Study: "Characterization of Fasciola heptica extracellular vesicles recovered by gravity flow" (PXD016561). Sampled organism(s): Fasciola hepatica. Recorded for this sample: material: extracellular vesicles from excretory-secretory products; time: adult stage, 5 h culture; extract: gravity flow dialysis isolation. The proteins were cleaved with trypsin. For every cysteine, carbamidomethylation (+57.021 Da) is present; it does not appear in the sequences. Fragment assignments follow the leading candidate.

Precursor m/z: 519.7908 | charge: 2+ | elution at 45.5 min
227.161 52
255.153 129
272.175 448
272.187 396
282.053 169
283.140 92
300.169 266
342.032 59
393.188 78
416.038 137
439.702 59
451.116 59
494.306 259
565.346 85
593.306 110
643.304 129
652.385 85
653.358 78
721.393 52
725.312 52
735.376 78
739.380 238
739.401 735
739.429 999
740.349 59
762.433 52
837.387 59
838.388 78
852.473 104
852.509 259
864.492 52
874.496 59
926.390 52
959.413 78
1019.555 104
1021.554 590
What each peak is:
  494.306 y4+
  565.346 y5+ +A
  652.385 y6+ +S
  739.401 y7+ +S
  852.509 y8+ +I
  300.169 b2+ +WI
  721.393 y7-H2O+
  272.175 a2+
  393.188 int. SAPH
Ranking:
* WISSAPHLK (0.99)
Monoisotopic mass: 1037.5658 Da
Precursor error: +1.2 ppm
Bonds covered: 5 of 8
Taxon: Fasciola hepatica
Stretches of unproven order: P6-K9